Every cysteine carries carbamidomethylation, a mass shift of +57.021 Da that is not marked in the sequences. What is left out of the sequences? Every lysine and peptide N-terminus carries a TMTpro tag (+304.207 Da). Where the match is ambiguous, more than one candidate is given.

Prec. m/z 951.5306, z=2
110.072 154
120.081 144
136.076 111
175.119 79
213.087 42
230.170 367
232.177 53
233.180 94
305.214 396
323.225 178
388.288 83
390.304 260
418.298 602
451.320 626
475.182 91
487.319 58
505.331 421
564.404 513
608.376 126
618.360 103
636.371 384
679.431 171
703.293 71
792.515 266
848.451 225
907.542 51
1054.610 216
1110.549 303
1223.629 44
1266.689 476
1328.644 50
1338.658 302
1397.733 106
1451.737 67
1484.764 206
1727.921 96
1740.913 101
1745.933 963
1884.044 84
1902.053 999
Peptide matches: {"ISMPDFDLN(+0.98)LK": "99%"}
Mods: deamidation on N9; Intensity explained: 75%; Organism: Python bivittatus; Precursor neutral mass: 1901.047 Da; Order not shown by the fragments: P4-D5
Peaks accounted for:
110.072 154 ?
120.081 144 imm(F)
136.076 111 ?
175.119 79 ?
213.087 42 internal-PD
230.170 367 ?
232.177 53 ?
233.180 94 ?
305.214 396 tag ion
323.225 178 ?
388.288 83 ?
390.304 260 a1
418.298 602 b1
451.320 626 y1
475.182 91 internal-PDFD
487.319 58 b2-18
505.331 421 b2
564.404 513 y2
608.376 126 a3
618.360 103 b3-18
636.371 384 b3
679.431 171 y3
703.293 71 internal-PDFDLN(+0.98)
792.515 266 y4
848.451 225 b5
907.542 51 y5
1054.610 216 y6
1110.549 303 b7
1223.629 44 b8
1266.689 476 y8
1328.644 50 ?
1338.658 302 b9
1397.733 106 y9
1451.737 67 b10
1484.764 206 y10
1727.921 96 ?
1740.913 101 ?
1745.933 963 ?
1884.044 84 ?
1902.053 999 precursor

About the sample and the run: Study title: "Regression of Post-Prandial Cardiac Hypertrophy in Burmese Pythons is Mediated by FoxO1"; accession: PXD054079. Origin (species): Python bivittatus. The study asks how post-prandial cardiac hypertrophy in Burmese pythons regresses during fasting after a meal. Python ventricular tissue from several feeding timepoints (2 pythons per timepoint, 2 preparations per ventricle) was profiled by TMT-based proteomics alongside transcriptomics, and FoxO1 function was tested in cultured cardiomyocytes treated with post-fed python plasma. Experimental condition: material: heart ventricle tissue; mixed: pooled feeding timepoints (TMT multiplex). Proteins were cut into peptides with trypsin. The experiment used Q Exactive HF-X as its mass spectrometer. Fragment m/z values are singly charged equivalents where a charge could be assigned, and as recorded otherwise.